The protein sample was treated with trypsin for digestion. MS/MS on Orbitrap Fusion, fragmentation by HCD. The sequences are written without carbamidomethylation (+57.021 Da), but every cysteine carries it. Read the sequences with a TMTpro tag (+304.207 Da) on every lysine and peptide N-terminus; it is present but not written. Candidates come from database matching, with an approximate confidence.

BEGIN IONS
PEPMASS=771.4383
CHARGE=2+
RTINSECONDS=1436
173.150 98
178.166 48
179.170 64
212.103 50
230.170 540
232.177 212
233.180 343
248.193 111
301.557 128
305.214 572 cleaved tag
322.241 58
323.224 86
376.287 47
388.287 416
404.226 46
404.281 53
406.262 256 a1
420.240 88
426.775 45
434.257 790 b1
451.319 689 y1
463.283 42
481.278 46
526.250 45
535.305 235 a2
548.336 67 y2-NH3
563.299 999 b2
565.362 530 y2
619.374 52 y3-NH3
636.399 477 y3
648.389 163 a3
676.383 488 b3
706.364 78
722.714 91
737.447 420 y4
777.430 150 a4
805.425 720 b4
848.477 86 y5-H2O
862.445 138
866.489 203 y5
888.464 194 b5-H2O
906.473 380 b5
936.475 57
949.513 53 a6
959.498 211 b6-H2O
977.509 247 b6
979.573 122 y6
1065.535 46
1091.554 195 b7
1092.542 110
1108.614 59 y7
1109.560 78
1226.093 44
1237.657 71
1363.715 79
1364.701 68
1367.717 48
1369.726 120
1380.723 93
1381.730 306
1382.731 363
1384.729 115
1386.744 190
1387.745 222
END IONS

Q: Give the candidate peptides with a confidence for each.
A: EELETANK
ID confidence: near certain, 99%

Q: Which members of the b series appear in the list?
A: b1, b2, b3, b4, b5, b6 and b7.

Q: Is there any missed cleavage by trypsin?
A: None.

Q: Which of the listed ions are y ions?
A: y1, y2, y3, y4, y5, y6 and y7.